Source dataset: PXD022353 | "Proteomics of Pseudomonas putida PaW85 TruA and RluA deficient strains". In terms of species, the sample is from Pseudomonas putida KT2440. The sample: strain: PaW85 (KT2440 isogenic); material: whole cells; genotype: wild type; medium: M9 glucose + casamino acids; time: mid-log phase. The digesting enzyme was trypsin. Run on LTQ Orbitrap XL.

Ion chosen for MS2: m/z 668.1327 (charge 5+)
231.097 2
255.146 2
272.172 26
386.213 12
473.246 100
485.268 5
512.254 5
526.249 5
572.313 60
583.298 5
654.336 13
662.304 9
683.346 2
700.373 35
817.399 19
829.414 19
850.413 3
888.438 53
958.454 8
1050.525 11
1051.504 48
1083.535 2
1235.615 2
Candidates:
  FVGHAAAYAYLAMQDAIKDAGLTEEQVSNPR (90%)
PTMs: none
Precursor error: +0.8 ppm
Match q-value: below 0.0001
Ions assigned: y2 272.172; y3 386.213; y4 473.246; y5 572.313; y6 700.373; y7 829.414; y8 958.454; b5 512.254; b6 583.298; b7 654.336; b8 817.399; b9 888.438; b10 1051.504; b10²⁺ 526.249; b12 1235.615; y2-NH3 255.146; y6-NH3 683.346; TE internal 231.097